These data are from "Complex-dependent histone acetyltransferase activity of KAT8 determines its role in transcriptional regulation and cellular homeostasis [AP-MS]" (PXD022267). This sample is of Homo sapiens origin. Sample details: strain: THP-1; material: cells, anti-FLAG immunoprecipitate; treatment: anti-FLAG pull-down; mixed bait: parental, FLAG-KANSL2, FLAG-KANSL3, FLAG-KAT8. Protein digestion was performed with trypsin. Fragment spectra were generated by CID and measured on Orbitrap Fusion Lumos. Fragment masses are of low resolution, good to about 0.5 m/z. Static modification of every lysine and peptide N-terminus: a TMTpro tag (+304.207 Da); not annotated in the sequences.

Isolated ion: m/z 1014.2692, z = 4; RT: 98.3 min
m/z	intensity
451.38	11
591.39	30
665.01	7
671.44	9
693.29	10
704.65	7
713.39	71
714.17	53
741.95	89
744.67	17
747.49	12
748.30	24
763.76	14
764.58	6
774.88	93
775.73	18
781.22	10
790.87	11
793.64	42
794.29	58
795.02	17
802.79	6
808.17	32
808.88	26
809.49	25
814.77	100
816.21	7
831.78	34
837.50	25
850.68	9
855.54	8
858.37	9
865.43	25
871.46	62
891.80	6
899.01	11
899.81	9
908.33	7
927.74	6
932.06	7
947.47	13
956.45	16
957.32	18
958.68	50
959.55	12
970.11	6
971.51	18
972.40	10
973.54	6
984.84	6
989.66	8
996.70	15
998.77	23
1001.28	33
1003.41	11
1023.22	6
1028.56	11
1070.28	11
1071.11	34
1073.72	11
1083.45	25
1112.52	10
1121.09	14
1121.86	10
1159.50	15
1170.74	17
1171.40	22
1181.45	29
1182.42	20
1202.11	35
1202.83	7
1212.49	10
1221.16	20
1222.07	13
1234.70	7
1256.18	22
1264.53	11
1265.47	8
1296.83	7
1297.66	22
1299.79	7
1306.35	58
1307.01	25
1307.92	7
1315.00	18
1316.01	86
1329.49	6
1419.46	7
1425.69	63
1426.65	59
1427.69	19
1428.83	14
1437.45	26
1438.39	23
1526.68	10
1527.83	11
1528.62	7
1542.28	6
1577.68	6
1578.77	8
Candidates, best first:
1. RQHESTIESDVPIDVETVTSTPM(+15.99)PLYDNQK | 99%
Mods: oxidation on M23
Elemental formula: C162[13C]14H283N41[15N]4O61S
Monoisotopic mass: 4053.0498 Da
Mass error: -0.5 ppm
Intensity explained: 34%
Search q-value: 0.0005
Protein match: KAT8 regulatory NSL complex subunit 3 (KANSL3, Q9P2N6)
Position in protein: 66-95
Species: Homo sapiens
Labelled peaks: {"y1": 451.38, "y3": 693.29, "y4": 808.17, "y5": 971.51, "y7": 1181.45, "y7 2+": 591.39, "y9": 1425.69, "y9 2+": 713.39, "y10": 1526.68, "y10 2+": 763.76, "y19 2+": 1234.70, "b4": 855.54, "b11 2+": 794.29, "b13 2+": 899.01, "b14 2+": 956.45, "b18 2+": 1170.74, "b19 2+": 1221.16, "b20 2+": 1264.53, "b21 2+": 1315.00, "b23 2+": 1437.45, "b23 3+": 958.68, "b25 2+": 1542.28, "b29 3+": 1202.11, "b21-H2O 2+": 1306.35, "y5 isotope": 972.40, "y7 isotope": 1182.42, "y9 isotope": 1426.65, "y10 isotope": 1527.83}